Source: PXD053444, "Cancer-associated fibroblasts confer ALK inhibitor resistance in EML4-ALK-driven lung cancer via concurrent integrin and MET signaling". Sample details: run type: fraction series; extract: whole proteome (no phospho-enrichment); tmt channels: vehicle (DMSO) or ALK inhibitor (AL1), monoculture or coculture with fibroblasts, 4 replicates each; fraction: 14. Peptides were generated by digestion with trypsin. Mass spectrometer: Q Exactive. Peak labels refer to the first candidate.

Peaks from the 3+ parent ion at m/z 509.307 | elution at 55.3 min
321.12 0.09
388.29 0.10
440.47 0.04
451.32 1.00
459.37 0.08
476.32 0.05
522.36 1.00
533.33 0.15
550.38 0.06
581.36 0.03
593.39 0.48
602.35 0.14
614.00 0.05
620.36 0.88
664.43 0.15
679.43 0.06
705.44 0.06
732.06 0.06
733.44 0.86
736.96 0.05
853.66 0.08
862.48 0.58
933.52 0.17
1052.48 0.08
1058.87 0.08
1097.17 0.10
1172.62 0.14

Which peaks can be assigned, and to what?
  451.32 y(1)+
  522.36 y(2)+
  533.33 b(2)+
  593.39 y(3)+
  602.35 b(3)-H2O+
  620.36 b(3)+
  664.43 y(4)+
  705.44 a(4)+
  733.44 b(4)+
  862.48 b(5)+
  933.52 b(6)+

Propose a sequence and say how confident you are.
[TMTpro]-LDSLEAAAK[TMTpro]
Confidence in the match: almost certain, 99%

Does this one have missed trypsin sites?
The peptide contains none.

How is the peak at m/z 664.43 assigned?
The peak at m/z 664.43 is assigned to y(4)+, which represents the last 4 residues (AAAK), charge 1+.